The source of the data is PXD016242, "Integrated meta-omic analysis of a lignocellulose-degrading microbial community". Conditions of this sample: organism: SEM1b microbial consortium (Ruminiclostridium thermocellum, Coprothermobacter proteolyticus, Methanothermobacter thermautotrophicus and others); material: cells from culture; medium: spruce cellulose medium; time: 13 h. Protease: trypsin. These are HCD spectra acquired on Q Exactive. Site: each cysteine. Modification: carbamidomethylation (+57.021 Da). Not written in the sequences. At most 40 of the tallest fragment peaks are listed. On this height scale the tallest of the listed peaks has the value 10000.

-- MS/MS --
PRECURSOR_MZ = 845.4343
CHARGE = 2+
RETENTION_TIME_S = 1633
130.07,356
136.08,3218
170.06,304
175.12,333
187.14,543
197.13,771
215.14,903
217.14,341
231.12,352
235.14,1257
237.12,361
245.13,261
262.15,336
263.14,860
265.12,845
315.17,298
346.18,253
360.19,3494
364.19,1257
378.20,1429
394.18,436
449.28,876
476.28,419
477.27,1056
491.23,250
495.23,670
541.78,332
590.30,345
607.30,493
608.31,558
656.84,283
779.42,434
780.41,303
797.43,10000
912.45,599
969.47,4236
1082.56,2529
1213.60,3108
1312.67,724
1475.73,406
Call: ITYVMIGDPSHTLSR
Conf.: confident, 99%
Chemical formula: C74H120N20O23S; Calculated mass: 1688.8556 Da; Mass error: -0.9 ppm; Residues whose order the peaks leave open: I1-T2, P9-H11, T12-L13
Ions assigned:
797.43: y7
969.47: y9
360.19: b3-H2O
136.08: Imm-Y
1213.60: y11
1082.56: y10
378.20: b3
235.14: int YV-CO
364.19: int TYV
477.27: b4
215.14: b2
449.28: a4
263.14: int YV
265.12: int TY
197.13: b2-H2O
1312.67: y12
495.23: int TYVM
912.45: y8
608.31: b5
187.14: a2
607.30: y11++
394.18: int YVM
779.42: y7-H2O
476.28: y4
1475.73: y13
237.12: int TY-CO
231.12: int VM
590.30: b5-H2O
217.14: int MI-CO
262.15: y2
175.12: y1
541.78: y10++
780.41: y7-NH3
656.84: y12++
245.13: int MI
346.18: int TYV-H2O